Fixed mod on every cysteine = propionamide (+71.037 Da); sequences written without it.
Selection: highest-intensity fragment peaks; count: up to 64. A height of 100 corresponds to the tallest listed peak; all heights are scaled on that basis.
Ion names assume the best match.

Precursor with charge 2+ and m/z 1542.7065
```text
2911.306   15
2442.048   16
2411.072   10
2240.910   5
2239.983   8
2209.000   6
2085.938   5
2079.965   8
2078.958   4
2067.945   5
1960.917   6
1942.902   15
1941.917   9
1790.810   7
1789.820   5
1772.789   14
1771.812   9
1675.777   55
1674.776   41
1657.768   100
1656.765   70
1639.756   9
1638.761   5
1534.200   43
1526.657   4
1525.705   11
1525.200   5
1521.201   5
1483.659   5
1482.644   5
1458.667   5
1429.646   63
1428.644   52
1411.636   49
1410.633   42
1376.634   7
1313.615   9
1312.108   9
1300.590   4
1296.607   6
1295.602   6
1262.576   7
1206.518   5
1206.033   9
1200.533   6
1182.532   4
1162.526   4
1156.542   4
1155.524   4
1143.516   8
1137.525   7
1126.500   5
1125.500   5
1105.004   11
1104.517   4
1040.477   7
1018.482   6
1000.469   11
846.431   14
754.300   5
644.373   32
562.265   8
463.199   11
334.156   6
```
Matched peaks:
644.373 y5
846.431 y7 +SD
1000.469 y9 +GD(-h2o)
1137.525 y10 +H
1300.590 y11 +Y
1458.667 y13 +GT
1656.765 y15 +PT
1771.812 y16 +D
1941.917 y18 +GI
2078.958 y19 +H
1104.517 y20^2+ +E
334.156 b2 +FW
463.199 b3 +E
562.265 b4 +V
1143.516 b9
1200.533 b10 +G
1313.615 b11 +I
1428.644 b12 +D
1525.705 b13 +P
1638.761 y15-H2O
1639.756 y15-NH3
1125.500 b9-H2O
1182.532 b10-H2O
1295.602 b11-H2O
1410.633 b12-H2O
1534.200 prec-NH3^2+
1126.500 b9-H2O M+1
1296.607 b11-H2O M+1
1411.636 b12-H2O M+1
1429.646 b12 M+1
1657.768 y15 M+1
2079.965 y19 M+1
Best hit: FWEVISDEHGIDPTGTYHGD(-h2o)SDLQLDR
Confidence: 65%
Next best: FWEVISDEHGIDPTGT(-h2o)YHGDSDLQLDR - 15%
The fragments leave the site open.

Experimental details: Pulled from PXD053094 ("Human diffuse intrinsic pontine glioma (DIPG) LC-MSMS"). Sample origin: Homo sapiens. The sample: material: anti-Flag immunoprecipitate from whole-cell lysate; extract: Flag affinity pull-down, SDS-PAGE gel bands. Cleaved with trypsin. Instrument and fragmentation method: Q Exactive HF, HCD.